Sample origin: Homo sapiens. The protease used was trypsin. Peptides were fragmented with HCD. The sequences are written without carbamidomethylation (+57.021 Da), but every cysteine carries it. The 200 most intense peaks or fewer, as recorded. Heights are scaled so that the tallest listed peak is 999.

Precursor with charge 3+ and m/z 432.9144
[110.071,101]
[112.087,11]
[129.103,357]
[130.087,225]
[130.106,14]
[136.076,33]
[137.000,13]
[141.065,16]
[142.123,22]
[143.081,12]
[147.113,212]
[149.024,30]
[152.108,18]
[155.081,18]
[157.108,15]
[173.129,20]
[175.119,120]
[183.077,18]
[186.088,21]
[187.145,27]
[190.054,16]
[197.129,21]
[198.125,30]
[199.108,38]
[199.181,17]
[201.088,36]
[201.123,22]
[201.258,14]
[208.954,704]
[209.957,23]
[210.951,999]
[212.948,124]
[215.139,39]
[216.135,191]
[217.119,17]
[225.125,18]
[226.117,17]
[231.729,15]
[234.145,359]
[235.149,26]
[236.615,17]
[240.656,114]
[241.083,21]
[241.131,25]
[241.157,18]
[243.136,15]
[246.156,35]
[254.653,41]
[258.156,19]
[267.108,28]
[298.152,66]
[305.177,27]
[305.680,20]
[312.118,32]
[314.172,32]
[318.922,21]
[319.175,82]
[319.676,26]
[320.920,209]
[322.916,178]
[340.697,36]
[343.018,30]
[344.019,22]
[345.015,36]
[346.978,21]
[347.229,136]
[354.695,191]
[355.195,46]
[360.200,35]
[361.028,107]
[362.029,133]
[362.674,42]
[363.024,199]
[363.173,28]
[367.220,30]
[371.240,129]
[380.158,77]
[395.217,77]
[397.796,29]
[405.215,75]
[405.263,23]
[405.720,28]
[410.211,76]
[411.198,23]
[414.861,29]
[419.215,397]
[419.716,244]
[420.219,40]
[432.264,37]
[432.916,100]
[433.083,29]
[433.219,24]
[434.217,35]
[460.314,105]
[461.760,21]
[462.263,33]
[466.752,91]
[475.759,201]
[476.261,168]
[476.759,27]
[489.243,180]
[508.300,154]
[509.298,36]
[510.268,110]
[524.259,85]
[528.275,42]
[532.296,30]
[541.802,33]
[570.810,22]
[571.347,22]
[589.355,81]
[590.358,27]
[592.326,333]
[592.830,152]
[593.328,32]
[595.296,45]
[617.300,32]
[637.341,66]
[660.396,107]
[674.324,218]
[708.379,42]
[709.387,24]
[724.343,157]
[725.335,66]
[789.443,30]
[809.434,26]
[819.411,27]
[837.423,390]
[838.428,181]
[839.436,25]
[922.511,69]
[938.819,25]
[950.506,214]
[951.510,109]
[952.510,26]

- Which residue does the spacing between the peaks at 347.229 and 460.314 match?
  The gap is 113.085, which matches leucine or isoleucine (L/I), residue mass 113.084.

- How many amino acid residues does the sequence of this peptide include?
  11 residues long.

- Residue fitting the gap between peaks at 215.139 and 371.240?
  The match is arginine (R): gap 156.101, residue mass 156.101.

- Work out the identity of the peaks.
  147.113 y1 | 234.145 y2 | 347.229 y3 | 460.314 y4 | 589.355 y5 | 660.396 y6 | 789.443 y7 | 395.217 y7^2 | 541.802 y9^2 | 592.326 y10^2 | 215.139 b2 | 371.240 b3 | 508.300 b4 | 254.653 b4^2 | 637.341 b5 | 319.175 b5^2 | 708.379 b6 | 354.695 b6^2 | 837.423 b7 | 419.215 b7^2 | 950.506 b8 | 475.759 b8^2 | 532.296 b9^2 | 129.103 y1-H2O | 130.087 y1-NH3 | 216.135 y2-H2O | 217.119 y2-NH3 | 571.347 y5-H2O | 197.129 b2-H2O | 819.411 b7-H2O | 410.211 b7-H2O^2 | 466.752 b8-H2O^2 | 187.145 a2 | 922.511 a8 | 432.916 precursor^3 | 173.129 LS-CO internal | 183.077 EA-H2O internal | 201.088 EA internal | 201.123 LS internal | 225.125 EL-H2O internal | 243.136 EL internal | 258.156 TR internal | 267.108 HE internal | 314.172 AEL internal | 524.259 TRHE internal | 110.071 imm H | 112.087 imm R-NH3 | 130.106 y1-H2O+i | 235.149 y2+i | 319.676 b5^2+i | 355.195 b6^2+i | 419.716 b7^2+i | 420.219 b7^2+2i | 476.261 b8^2+i | 476.759 b8^2+2i | 590.358 y5+i | 592.830 y10^2+i | 593.328 y10^2+2i | 709.387 b6+i | 838.428 b7+i | 839.436 b7+2i | 951.510 b8+i | 952.510 b8+2i

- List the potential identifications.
  ITRHEAELLSK
ID confidence: 0.99
Next best: none found

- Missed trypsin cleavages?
  1; cleavage was missed after R3.

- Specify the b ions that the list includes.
  b2, b3, b4, b5, b6, b7, b8 and b9.